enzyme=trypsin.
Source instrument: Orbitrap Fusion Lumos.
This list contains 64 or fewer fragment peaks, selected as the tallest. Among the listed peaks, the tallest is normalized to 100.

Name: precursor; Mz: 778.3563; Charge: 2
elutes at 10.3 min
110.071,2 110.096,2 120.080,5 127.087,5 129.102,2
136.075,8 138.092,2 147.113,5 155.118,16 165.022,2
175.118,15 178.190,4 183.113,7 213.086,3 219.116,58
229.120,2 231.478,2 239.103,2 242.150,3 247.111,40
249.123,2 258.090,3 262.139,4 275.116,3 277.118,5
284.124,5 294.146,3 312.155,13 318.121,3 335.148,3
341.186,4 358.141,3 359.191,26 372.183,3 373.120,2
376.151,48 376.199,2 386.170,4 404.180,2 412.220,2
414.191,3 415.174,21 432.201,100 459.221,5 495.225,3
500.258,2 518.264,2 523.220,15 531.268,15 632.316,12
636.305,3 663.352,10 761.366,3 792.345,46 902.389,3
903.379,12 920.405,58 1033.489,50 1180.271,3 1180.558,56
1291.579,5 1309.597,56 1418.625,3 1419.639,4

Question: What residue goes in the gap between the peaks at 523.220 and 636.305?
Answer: Taking the difference yields 113.085, in agreement with leucine or isoleucine (L/I), residue mass 113.084.

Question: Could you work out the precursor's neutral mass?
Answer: M = (m/z − 1.00728) × 2 = 1554.698 Da.

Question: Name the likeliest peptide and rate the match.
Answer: M(+15.99)VEFLQC(+57.02)TVPC(+57.02)R, firm

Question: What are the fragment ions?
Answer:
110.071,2 [n/a] 110.096,2 [n/a] 120.080,5 [F immonium] 127.087,5 [n/a] 129.102,2 [n/a]
136.075,8 [n/a] 138.092,2 [n/a] 147.113,5 [n/a] 155.118,16 [n/a] 165.022,2 [n/a]
175.118,15 [y1] 178.190,4 [n/a] 183.113,7 [b2-CH4SO] 213.086,3 [n/a] 219.116,58 [a2]
229.120,2 [internal VE] 231.478,2 [n/a] 239.103,2 [n/a] 242.150,3 [internal LQ] 247.111,40 [b2]
249.123,2 [internal EF-CO] 258.090,3 [internal PC(+57.02)] 262.139,4 [n/a] 275.116,3 [n/a] 277.118,5 [internal EF]
284.124,5 [n/a] 294.146,3 [n/a] 312.155,13 [b3-CH4SO] 318.121,3 [y2-NH3] 335.148,3 [y2]
341.186,4 [n/a] 358.141,3 [b3-H2O] 359.191,26 [n/a] 372.183,3 [n/a] 373.120,2 [n/a]
376.151,48 [b3] 376.199,2 [n/a] 386.170,4 [n/a] 404.180,2 [n/a] 412.220,2 [n/a]
414.191,3 [y3-H2O] 415.174,21 [y3-NH3] 432.201,100 [y3] 459.221,5 [b4-CH4SO] 495.225,3 [a4]
500.258,2 [n/a] 518.264,2 [n/a] 523.220,15 [b4] 531.268,15 [y4] 632.316,12 [y5]
636.305,3 [b5] 663.352,10 [n/a] 761.366,3 [n/a] 792.345,46 [y6] 902.389,3 [y7-H2O]
903.379,12 [y7-NH3] 920.405,58 [y7] 1033.489,50 [y8] 1180.271,3 [n/a] 1180.558,56 [y9]
1291.579,5 [y10-H2O] 1309.597,56 [y10] 1418.625,3 [n/a] 1419.639,4 [n/a]

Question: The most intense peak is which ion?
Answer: It is y3 at m/z 432.201: the last 3 residues (PCR), charge 1+.